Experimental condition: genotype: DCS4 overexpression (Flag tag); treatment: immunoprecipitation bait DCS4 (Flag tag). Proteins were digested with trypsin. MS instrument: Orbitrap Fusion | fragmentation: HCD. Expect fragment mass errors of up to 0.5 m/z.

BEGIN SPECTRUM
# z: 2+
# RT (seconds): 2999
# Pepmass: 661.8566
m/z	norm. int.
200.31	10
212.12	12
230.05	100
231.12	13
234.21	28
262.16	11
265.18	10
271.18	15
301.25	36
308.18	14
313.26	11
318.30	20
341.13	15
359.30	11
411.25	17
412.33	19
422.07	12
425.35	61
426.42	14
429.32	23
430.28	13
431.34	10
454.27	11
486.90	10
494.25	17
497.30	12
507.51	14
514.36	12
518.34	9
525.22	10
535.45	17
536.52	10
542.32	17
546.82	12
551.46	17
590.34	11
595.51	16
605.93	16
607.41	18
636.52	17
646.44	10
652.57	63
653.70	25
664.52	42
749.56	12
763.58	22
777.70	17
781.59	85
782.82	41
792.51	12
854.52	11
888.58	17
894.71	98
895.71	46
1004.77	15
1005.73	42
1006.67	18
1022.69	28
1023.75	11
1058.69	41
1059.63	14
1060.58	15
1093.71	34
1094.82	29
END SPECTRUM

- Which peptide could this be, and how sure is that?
  TGAAQIEGGIHGLV [0.99]

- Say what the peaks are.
  b_3 (230.05); y_9 (894.71); y_8 (781.59); y_7 (652.57); y_4 (425.35); y_9 isotope (895.71); b_4 (301.25); y_11 (1093.71); y_11 isotope (1094.82); y_10 (1022.69); y_7 isotope (653.70); b_5 (429.32); b_5-17 (412.33); b_6 (542.32); b_5-18 (411.25); y_6 (595.51); y_4 isotope (426.42); b_3-18 (212.12); a_6 (514.36); y_10 isotope (1023.75)

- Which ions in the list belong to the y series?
  y4, y6, y7, y8, y9, y10 and y11.

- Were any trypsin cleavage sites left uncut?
  No missed sites.

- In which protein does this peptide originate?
  Inosine-5'-monophosphate dehydrogenase 2 (At1g16350, Q9SA34), residues 482 to 495; the same sequence is also encoded elsewhere (other genes: 1).

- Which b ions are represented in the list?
  b3, b4, b5 and b6.